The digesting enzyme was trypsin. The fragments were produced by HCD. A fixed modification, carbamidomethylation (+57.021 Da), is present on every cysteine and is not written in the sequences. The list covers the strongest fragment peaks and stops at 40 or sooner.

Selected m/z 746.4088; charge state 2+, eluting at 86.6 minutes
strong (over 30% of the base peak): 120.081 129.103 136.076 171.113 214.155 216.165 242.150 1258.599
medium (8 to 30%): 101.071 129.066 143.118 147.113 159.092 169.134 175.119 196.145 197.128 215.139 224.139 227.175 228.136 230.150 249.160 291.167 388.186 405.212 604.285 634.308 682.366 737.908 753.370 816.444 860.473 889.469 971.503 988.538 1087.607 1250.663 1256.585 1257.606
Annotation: 147.113 [y1] | 291.167 [y3] | 634.308 [y6] | 860.473 [y8] | 988.538 [y9] | 1087.607 [y10] | 1250.663 [y11] | 682.366 [y12^2] | 242.150 [b2] | 405.212 [b3] | 129.103 [y1-18] | 971.503 [y9-17] | 224.139 [b2-18] | 388.186 [b3-17] | 101.071 [a1] | 214.155 [a2] | 227.175 [int II] | 228.136 [int VQ] | 136.076 [Y immonium]
Interpretation: QIYVQIIDDLSGK - firm, 99%
Modified residues: none | Molecular formula: C67H110N16O22 | Monoisotopic mass: 1490.7981 Da | Share of listed intensity explained: 53% | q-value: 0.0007 | Residues whose order the peaks leave open: D8-L10, S11-G12